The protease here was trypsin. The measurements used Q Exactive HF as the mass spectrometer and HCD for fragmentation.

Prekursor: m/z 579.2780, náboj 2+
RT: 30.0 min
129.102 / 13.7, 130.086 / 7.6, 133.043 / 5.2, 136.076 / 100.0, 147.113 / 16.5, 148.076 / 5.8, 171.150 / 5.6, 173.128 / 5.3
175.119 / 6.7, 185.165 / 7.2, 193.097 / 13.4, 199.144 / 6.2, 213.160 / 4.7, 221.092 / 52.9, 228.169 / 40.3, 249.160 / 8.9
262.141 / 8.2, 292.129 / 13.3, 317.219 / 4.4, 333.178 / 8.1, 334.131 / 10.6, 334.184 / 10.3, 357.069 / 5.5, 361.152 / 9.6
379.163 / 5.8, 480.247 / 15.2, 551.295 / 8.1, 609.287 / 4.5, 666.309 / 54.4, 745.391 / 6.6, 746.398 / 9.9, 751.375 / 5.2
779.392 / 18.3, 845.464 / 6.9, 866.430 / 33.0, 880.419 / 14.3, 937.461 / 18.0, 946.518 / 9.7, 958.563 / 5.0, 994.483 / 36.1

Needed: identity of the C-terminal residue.
Lysine [K].

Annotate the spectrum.
mz,ion
147.113,y1 +K
262.141,y2 +D
333.178,y3 +A
480.247,y4 +F
609.287,y5 +E
666.309,y6 +G
779.392,y7 +I
866.430,y8 +S
937.461,y9 +A
994.483,y10 +G
221.092,b2 +YG
292.129,b3 +A
379.163,b4 +S
129.102,y1-H2O
130.086,y1-NH3
361.152,b4-H2O
193.097,a2
136.076,immonium Y

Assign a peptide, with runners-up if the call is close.
YGASIGEFADK (99%)

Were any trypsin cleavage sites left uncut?
Missed cleavages: none.

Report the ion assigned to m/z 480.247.
At m/z 480.247 the ion is y4, which denotes the last 4 residues (FADK), charge 1+.

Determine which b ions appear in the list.
b2, b3 and b4.